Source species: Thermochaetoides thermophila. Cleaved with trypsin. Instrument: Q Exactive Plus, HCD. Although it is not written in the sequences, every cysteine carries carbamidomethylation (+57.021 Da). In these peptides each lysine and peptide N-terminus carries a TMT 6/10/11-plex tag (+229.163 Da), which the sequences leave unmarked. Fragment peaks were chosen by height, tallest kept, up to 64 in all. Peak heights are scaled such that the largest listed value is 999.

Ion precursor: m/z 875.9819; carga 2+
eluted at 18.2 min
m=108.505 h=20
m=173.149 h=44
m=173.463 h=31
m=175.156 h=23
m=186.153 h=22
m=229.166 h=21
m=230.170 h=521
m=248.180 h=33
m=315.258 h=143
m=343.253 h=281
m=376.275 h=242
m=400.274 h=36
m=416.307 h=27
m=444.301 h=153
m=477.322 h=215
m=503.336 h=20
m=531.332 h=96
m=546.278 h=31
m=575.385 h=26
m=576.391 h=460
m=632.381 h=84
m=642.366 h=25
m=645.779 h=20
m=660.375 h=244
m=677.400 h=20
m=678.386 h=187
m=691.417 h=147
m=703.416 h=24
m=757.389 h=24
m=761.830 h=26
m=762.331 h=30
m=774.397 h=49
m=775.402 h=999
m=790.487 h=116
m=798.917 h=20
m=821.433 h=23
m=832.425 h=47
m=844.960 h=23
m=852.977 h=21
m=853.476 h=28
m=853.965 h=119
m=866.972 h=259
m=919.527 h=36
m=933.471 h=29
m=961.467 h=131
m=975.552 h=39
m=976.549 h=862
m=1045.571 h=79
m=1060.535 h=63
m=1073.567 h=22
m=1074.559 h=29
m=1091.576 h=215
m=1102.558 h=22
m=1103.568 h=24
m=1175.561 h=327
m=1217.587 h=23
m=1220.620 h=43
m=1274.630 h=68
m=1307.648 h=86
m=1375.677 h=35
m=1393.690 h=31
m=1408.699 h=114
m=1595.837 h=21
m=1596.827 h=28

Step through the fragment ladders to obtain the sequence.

Precursor: m/z 875.9819; charge: 2+; neutral mass: 1749.949 Da.

y fragments, read from the C-terminus, starting with one water and one proton (19.018):
y1 376.275: +357.257 = K(+229.16)
y2 477.322: +101.047 = T
y3 576.391: +99.069 = V
y4 691.417: +115.026 = D
y5 790.487: +99.070 = V
y6 919.527: +129.040 = E
y7 976.549: +57.022 = G
y8 1091.576: +115.027 = a gap consistent with D
y9 1220.620: +129.044 = E
y10 1307.648: +87.028 = S
y11 1408.699: +101.051 = T
What remains between the final y ion and the whole peptide (MH+)? 342.26 = L/I with the terminal +229.16

b ladder, starting at 1.007 for a proton, read from the N-terminus:
b1 343.253: +342.246 = L/I with the terminal +229.16
b2 444.301: +101.048 = T
b3 531.332: +87.031 = S
b4 660.375: +129.043 = E
b5 775.402: +115.027 = a gap consistent with D
b6 832.425: +57.023 = G
b7 961.467: +129.042 = E
b8 1060.535: +99.068 = V
b9 1175.561: +115.026 = D
b10 1274.630: +99.069 = V
b11 1375.677: +101.047 = T
Mass difference, last b ion to MH+ minus H2O: 357.27 = K(+229.16)

Reading, N- to C-terminus: LTSE{115.027}GEVDVTK (unresolved stretches are given as masses). Leu and Ile weigh the same, so both are written L.

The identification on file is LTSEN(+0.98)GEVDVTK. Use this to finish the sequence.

115.027 = N(+0.98) (calculated 115.027)
Total: 1749.940 Da calculated, 1749.949 Da from the precursor.

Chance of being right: 90%
Peak identities:
y1 376.275
y2 477.322
y3 576.391
y4 691.417
y5 790.487
y6 919.527
y7 976.549
y8 1091.576
y9 1220.620
y10 1307.648
y11 1408.699
b1 343.253
b2 444.301
b3 531.332
b4 660.375
b5 775.402
b6 832.425
b7 961.467
b8 1060.535
b9 1175.561
b10 1274.630
b11 1375.677
y8-H2O 1073.567
y8-NH3 1074.559
b4-H2O 642.366
b5-H2O 757.389
a1 315.258
a2 416.307
a3 503.336
a4 632.381
a7 933.471
precursor-H2O 2+ 866.972
whole tag 230.170